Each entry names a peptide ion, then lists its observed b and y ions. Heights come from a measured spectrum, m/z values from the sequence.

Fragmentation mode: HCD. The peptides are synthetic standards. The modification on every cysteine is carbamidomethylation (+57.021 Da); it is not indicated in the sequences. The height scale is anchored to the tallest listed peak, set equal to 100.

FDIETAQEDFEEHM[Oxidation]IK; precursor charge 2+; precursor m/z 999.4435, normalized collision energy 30
- 147.113  7 y1
- 260.197  11 y2
- 263.103  100 b2
- 376.187  45 b3
- 407.232  28 y3
- 505.229  26 b4
- 544.291  40 y4
- 606.277  8 b5
- 673.334  17 y5
- 677.314  11 b6
- 802.376  9 y6
- 949.445  22 y7
- 1064.472  19 y8
- 1193.514  26 y9
- 1321.573  8 y10
- 1392.610  11 y11
- 1493.658  8 y12

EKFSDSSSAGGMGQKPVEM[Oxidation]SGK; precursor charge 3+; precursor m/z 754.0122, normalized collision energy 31
- 204.134  17 y2
- 258.145  30 b2
- 291.166  18 y3
- 405.213  56 b3
- 438.202  14 y4
- 567.244  8 y5
- 661.316  13 y13(2+)
- 696.834  13 y14(2+)
- 740.350  21 y15(2+)
- 763.365  98 y7
- 783.866  25 y16(2+)
- 827.382  43 y17(2+)
- 884.896  32 y18(2+)
- 891.460  21 y8
- 928.412  76 y19(2+)
- 1001.946  100 y20(2+)
- 1076.541  12 y10
- 1264.602  11 y12

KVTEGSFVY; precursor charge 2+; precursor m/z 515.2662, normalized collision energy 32
- 182.081  100 y1
- 228.171  2 b2
- 281.150  14 y2
- 329.218  2 b3
- 428.218  1 y3
- 458.261  2 b4
- 515.282  4 b5
- 602.314  18 b6
- 749.383  63 b7
- 848.451  24 b8